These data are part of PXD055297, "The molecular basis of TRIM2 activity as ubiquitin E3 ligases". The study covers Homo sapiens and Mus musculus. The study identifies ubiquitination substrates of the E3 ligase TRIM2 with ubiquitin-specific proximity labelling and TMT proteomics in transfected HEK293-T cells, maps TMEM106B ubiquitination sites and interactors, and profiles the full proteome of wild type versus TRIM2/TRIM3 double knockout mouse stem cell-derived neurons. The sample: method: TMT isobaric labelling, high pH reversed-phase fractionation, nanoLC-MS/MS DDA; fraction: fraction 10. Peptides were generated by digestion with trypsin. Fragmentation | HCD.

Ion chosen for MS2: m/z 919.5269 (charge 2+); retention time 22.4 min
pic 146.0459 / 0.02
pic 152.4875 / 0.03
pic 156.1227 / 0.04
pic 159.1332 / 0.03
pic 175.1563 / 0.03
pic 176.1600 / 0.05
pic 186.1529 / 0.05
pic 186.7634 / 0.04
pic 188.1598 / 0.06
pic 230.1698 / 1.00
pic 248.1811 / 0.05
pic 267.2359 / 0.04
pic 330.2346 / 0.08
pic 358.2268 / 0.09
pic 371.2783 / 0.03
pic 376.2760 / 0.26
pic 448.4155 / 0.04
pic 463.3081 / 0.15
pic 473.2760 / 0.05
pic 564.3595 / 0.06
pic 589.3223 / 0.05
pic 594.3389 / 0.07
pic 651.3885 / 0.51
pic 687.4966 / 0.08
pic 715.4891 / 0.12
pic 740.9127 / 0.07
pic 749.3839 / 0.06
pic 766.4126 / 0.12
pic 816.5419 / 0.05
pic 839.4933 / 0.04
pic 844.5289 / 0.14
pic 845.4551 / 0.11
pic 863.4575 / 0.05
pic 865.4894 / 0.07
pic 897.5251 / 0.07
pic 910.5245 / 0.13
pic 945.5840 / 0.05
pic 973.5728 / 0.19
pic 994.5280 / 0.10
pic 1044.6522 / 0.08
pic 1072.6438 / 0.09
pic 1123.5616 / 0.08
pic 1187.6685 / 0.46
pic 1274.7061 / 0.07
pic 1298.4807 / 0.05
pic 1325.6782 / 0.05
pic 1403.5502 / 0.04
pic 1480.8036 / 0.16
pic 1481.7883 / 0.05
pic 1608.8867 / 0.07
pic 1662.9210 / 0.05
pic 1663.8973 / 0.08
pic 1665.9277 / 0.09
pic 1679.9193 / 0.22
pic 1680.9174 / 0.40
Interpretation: (+229.16)-QK(+229.16)EEVDSTSK(+229.16)
Confidence: 0.99
PTMs: a TMT 6/10/11-plex tag on the N-terminus, a TMT 6/10/11-plex tag on K2 and a TMT 6/10/11-plex tag on K10 | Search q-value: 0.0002 | From protein: PHD finger protein 3 (Phf3, B2RQG2) | Observed mass: 1837.039 Da
Peaks accounted for: {"230.1698": "intact tag", "330.2346": "a1", "358.2268": "b1", "376.2760": "y1", "463.3081": "y2", "564.3595": "y3", "594.3389": "b6++", "651.3885": "y4", "687.4966": "a2", "715.4891": "b2", "740.9127": "y9++", "749.3839": "y5-NH3", "766.4126": "y5", "816.5419": "a3", "844.5289": "b3", "865.4894": "y6", "910.5245": "precursor-H2O++", "945.5840": "a4", "973.5728": "b4", "994.5280": "y7", "1044.6522": "a5", "1072.6438": "b5", "1123.5616": "y8", "1187.6685": "b6", "1274.7061": "b7"}